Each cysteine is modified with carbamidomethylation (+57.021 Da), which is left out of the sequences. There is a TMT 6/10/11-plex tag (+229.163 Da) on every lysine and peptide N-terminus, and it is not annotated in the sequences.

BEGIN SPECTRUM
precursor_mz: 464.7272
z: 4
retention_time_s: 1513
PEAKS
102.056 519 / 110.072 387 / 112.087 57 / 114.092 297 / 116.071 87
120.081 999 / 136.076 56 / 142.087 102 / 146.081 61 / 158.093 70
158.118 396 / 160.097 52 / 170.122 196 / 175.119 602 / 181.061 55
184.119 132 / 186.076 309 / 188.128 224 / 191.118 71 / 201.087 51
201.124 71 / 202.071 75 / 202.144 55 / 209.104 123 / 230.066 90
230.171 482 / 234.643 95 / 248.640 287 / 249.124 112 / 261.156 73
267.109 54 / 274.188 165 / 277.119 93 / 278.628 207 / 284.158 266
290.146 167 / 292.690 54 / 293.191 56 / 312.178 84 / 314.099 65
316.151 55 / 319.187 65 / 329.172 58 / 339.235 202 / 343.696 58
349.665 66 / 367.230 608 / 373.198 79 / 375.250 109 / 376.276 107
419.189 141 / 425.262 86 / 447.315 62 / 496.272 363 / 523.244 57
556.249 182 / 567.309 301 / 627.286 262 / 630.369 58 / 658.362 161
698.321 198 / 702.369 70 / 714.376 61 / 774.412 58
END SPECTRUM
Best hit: HEAFESDLAAHQ(deam)DR 0.99
PTMs: deamidation on Q12; Error: +5.2 ppm; Intensity explained: 65%; Cleavages seen: 11 of 13; Neutral mass: 1854.880 Da
Peak annotations: 102.056 (E immonium), 110.072 (H immonium), 112.087 (R-NH3 immonium), 120.081 (F immonium), 158.093 (y1-NH3), 175.119 (y1), 184.119 (b1 2+), 201.087 (EA internal), 209.104 (AH internal), 230.171 (whole tag), 248.640 (b2 2+), 249.124 (FE-CO internal), 267.109 (HQ(deam) internal), 277.119 (FE internal), 278.628 (y4 2+), 284.158 (b3 2+), 290.146 (y2), 316.151 (SDL internal), 339.235 (a1), 349.665 (y6 2+), 367.230 (b1), 419.189 (y3), 496.272 (b2), 523.244 (b7 2+), 556.249 (y4), 567.309 (b3), 627.286 (y5), 698.321 (y6), 714.376 (b4)

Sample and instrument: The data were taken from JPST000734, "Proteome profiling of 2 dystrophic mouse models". organism=Mus musculus. Sample conditions: strain: C57BL/6 background; material: tibialis anterior muscle; health: mixed: healthy and Duchenne muscular dystrophy models; time: 16 weeks of age; multiplexed genotypes: wild type, mdx, mdx52 (3 mice each); fraction: IEF fraction 46. The digest was prepared with trypsin. Instrument: Q Exactive (fragmentation by HCD).